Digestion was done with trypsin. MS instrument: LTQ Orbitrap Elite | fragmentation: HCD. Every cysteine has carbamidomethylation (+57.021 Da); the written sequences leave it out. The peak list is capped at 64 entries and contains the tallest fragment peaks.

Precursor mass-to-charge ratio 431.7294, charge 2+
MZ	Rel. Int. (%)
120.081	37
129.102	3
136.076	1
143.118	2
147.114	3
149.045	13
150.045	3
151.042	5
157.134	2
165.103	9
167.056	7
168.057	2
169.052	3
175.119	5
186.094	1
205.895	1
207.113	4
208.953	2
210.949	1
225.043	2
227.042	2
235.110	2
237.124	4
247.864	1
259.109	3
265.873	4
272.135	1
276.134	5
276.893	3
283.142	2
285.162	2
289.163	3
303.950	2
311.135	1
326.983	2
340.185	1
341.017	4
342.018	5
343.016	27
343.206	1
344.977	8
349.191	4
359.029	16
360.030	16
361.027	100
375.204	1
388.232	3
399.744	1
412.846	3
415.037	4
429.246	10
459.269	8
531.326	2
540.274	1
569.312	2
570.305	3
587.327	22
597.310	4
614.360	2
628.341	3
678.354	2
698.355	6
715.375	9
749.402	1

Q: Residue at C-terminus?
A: Arginine, written R.

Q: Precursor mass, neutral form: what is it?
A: 861.444 Da, which is the difference m/z − 1.00728 multiplied by 2.

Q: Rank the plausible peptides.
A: FQQAVNR
P(correct): 0.99

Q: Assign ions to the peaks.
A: 120.081 imm. F; 587.327 y5; 459.269 y4; 698.355 y6-NH3; 175.119 y1; 276.134 b2; 388.232 y3; 570.305 y5-NH3; 259.109 b2-NH3; 289.163 y2; 272.135 y2-NH3

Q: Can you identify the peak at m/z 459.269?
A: The peak at m/z 459.269 comes from y4, that is, the last 4 residues (AVNR), charge 1+.

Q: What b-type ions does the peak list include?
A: b2.

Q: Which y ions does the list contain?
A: y1, y2, y3, y4 and y5.

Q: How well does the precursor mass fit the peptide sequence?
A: Compared with the calculated m/z (431.7301), the error amounts to -1.7 ppm.